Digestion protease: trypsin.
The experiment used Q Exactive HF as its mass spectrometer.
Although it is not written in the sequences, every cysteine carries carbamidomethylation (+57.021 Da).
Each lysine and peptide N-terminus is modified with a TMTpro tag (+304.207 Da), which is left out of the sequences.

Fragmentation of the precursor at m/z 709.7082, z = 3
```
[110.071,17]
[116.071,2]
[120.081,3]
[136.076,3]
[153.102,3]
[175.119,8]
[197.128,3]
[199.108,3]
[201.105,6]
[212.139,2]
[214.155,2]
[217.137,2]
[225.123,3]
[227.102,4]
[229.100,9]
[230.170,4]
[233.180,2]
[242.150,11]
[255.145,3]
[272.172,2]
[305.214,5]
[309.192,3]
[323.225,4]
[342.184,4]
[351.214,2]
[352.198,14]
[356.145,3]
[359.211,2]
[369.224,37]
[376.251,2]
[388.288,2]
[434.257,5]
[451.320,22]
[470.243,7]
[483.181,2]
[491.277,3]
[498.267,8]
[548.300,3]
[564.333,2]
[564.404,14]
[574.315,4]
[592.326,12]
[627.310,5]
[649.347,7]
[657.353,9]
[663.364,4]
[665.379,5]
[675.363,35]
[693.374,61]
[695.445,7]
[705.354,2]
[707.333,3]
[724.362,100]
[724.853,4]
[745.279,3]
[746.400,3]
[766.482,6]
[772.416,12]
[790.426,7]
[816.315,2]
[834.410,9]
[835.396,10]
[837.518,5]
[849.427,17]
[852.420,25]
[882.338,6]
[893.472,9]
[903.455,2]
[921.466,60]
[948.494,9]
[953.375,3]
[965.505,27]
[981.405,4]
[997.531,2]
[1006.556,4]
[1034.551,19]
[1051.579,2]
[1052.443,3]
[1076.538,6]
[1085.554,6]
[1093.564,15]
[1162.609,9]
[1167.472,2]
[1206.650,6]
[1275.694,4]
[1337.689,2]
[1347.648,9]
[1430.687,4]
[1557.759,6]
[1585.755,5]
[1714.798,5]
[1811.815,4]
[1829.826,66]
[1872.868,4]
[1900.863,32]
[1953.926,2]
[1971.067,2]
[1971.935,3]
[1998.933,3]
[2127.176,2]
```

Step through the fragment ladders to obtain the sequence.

A precursor at m/z 709.7082 with charge 3+ means a neutral mass of 2126.103 Da.

y ions in order from the C-terminus, measured from water plus a proton (19.018):
y1 175.119: +156.101 = R
y2 272.172: +97.053 = P
y3 369.224: +97.052 = P
y4 498.267: +129.043 = E
y5 627.310: +129.043 = E
y6 724.362: +97.052 = P
y7 852.420: +128.058 = Q
y8 965.505: +113.085 = L/I
y9 1093.564: +128.059 = Q
y10 1206.650: +113.086 = L/I
y11 1337.689: +131.039 = M
From the final y ion to the full peptide (MH+): 789.42 = a gap (residues unknown)

b-ion series, N-terminus onward, starting at 1.007 (a proton):
b1 434.257: +433.250 = E with the terminal +304.21
b2 491.277: +57.020 = G
b3 592.326: +101.049 = T
b4 693.374: +101.048 = T
b5 790.426: +97.052 = P
b6 921.466: +131.040 = M
b7 1034.551: +113.085 = L/I
b8 1162.609: +128.058 = Q
b9 1275.694: +113.085 = L/I

Sequence matched: EGTTPMLQLQPEEPPR (theoretical mass 2126.100 Da). These steps cannot tell L from I.

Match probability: 0.99
Peak identities:
175.119  y1
272.172  y2
369.224  y3
498.267  y4
627.310  y5
724.362  y6
852.420  y7
965.505  y8
1093.564  y9
1206.650  y10
1337.689  y11
434.257  b1
491.277  b2
592.326  b3
693.374  b4
790.426  b5
921.466  b6
1034.551  b7
1162.609  b8
1275.694  b9
255.145  y2-NH3
351.214  y3-H2O
352.198  y3-NH3
707.333  y6-NH3
834.410  y7-H2O
835.396  y7-NH3
1076.538  y9-NH3
574.315  b3-H2O
675.363  b4-H2O
772.416  b5-H2O
903.455  b6-H2O
564.333  a3
665.379  a4
893.472  a6
1006.556  a7
199.108  internal-TP
201.105  internal-PM-CO
214.155  internal-LQ-CO
227.102  internal-PE
229.100  internal-PM
242.150  internal-LQ
342.184  internal-PML
356.145  internal-PEE
470.243  internal-PMLQ
305.214  cleaved tag
Looks chimeric with: ATGEADVHFDTHEDAVAAMLK (4+), giving y1 451.320, y2 564.404, b4 663.364, y3 695.445, y4 766.482, y5 837.518, b6 849.427, b7 948.494, b8 1085.554, b10 1347.648, b12 1585.755, b13 1714.798, b14 1829.826, b15 1900.863